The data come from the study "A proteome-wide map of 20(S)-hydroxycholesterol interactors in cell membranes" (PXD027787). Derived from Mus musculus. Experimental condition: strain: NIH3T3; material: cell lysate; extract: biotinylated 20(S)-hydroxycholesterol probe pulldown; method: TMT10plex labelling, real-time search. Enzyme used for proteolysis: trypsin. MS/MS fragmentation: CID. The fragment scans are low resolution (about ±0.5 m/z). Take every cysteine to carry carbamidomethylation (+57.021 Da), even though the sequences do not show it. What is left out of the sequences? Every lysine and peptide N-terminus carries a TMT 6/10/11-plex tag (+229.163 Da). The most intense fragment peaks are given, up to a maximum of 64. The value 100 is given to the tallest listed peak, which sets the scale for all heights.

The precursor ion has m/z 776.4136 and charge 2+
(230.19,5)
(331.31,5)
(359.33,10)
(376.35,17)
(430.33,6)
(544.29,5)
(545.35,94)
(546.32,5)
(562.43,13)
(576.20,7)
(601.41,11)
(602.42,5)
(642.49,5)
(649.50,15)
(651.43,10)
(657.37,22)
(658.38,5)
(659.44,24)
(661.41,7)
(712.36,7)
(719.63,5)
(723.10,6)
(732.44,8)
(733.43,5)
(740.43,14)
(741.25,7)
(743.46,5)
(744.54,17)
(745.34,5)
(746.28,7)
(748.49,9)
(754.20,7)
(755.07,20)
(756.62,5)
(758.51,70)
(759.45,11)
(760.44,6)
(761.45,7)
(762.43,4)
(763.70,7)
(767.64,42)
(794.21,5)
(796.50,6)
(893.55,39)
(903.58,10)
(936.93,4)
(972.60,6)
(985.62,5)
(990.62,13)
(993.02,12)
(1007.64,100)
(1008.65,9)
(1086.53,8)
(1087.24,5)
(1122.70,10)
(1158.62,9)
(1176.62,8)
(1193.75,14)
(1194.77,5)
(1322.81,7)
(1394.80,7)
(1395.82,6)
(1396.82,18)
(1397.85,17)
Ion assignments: 376.35 y_1 | 562.43 y_2 | 649.50 y_3 | 796.50 y_4 | 893.55 y_5 | 1007.64 y_6 | 1122.70 y_7 | 1193.75 y_8 | 359.33 b_1 | 430.33 b_2 | 545.35 b_3 | 659.44 b_4 | 756.62 b_5 | 903.58 b_6 | 990.62 b_7 | 1176.62 b_8 | 642.49 b_4-NH3 | 972.60 b_7-H2O | 1158.62 b_8-H2O | 331.31 a_1 | 767.64 precursor-H2O^2 | 546.32 b_3 iso1 | 1008.65 y_6 iso1 | 1194.77 y_8 iso1
Top hit: EADNPFSWK
Estimated confidence: secure
Next best: none
Modifications: only the fixed ones
Intensity explained: 54%
Bonds covered: 8 of 8
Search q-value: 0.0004
Taxon: Mus musculus
Observed mass: 1550.813 Da
Stretches of unproven order: none